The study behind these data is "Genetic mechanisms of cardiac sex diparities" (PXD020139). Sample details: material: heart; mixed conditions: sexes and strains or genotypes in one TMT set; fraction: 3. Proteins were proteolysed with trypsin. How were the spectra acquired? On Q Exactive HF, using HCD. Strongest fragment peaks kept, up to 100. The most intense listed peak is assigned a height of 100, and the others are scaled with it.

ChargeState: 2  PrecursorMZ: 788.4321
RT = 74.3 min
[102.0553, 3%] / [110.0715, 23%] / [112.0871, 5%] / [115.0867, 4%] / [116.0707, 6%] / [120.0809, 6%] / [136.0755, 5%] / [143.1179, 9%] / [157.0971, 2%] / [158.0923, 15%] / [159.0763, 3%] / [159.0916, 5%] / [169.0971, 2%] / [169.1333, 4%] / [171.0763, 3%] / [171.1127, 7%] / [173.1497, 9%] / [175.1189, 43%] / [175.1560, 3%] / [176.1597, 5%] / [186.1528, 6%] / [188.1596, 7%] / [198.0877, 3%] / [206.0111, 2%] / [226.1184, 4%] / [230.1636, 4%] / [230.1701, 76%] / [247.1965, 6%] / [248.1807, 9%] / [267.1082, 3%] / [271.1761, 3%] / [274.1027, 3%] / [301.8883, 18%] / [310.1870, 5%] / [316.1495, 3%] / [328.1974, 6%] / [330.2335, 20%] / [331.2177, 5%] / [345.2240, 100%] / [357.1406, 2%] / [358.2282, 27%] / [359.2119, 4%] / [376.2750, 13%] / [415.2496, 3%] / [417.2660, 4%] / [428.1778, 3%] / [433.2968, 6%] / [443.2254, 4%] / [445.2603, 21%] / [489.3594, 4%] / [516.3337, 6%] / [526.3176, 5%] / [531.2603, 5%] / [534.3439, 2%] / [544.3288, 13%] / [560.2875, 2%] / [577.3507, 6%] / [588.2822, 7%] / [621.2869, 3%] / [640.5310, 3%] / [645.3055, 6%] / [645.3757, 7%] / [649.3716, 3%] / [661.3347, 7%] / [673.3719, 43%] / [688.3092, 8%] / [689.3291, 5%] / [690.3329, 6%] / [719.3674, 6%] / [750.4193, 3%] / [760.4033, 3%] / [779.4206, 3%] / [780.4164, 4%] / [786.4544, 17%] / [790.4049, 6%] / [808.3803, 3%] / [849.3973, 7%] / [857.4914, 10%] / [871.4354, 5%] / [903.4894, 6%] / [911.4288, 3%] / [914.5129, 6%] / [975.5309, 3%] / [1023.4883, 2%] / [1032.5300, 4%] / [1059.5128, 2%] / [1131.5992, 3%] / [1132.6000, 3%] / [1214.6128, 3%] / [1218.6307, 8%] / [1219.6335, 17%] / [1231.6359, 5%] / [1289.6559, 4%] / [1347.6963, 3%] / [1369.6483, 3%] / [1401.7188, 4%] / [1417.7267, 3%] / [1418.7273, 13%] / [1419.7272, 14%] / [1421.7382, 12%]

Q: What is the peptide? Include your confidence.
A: [TMT6plex]-QSVEIAGTTDGIR (confidence 99%)

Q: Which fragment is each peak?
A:
ion	m/z
immonium E	102.0553
immonium R-NH3	112.0871
internal GI-CO	143.1179
y1-NH3	158.0923
internal GT	159.0763
internal GI	171.1127
y1	175.1189
whole tag	230.1701
y2-NH3	271.1761
internal TDG	274.1027
internal SVE	316.1495
y3-NH3	328.1974
a1	330.2335
y3	345.2240
b1	358.2282
a2	417.2660
y4-NH3	443.2254
b2	445.2603
a3	516.3337
b3-H2O	526.3176
b3	544.3288
a4	645.3757
b4	673.3719
y7	719.3674
p-H2O^2+	779.4206
b5	786.4544
y8	790.4049
b6	857.4914
y9	903.4894
b7	914.5129
y10	1032.5300
y11	1131.5992
y11 isotope	1132.6000
b10-NH3	1214.6128
y12	1218.6307
b10	1231.6359